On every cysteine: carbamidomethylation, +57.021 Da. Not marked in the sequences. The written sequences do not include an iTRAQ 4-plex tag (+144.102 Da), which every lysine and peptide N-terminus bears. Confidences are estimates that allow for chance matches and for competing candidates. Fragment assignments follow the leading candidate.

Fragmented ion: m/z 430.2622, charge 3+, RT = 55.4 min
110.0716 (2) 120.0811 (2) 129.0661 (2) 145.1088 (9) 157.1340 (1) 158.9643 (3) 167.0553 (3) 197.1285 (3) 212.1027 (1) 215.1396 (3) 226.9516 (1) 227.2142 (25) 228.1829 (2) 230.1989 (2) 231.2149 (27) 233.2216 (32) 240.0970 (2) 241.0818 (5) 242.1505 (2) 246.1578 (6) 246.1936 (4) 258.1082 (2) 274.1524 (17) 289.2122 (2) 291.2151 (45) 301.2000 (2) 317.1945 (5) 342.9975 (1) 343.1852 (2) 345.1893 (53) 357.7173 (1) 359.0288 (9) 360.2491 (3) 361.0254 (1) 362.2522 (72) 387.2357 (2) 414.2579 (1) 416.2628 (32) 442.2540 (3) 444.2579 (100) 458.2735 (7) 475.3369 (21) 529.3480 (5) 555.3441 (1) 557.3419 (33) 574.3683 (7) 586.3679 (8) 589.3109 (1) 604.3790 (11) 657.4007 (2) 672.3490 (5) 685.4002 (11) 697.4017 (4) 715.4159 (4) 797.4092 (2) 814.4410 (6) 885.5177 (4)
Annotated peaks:
  291.2151 y(1) +K
  362.2522 y(2) +A
  475.3369 y(3) +L
  604.3790 y(4) +E
  274.1524 b(1) +E
  345.1893 b(2) +A
  444.2579 b(3) +V
  557.3419 b(4) +L
  685.4002 b(5) +Q
  814.4410 b(6) +E
  586.3679 y(4)-H2O
  715.4159 y(5)-NH3
  357.7173 y(5)-H2O++
  414.2579 y(6)-H2O++
  797.4092 b(6)-NH3
  246.1578 a(1)
  317.1945 a(2)
  416.2628 a(3)
  529.3480 a(4)
  240.0970 internal QE-H2O
  242.1505 internal LQ
  258.1082 internal QE
  145.1088 whole tag
Suggested sequence: EAVLQELAK - firm
Modifications: only the fixed ones
Monoisotopic mass: 1287.7642 Da
Matched intensity: 72%
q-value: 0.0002

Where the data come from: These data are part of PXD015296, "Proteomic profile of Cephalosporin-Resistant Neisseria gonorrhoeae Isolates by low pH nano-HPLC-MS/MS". The sample analysed here came from Neisseria gonorrhoeae. The sample: material: cells; medium: GC agar; time: 20 h growth; extract: whole-cell lysate, tryptic peptides; itraq channels: reference strain ATCC 49226 (114) and three cephalosporin-resistant clinical isolates (115, 116, 117). The digest was prepared with trypsin. The peptides were measured on Q Exactive.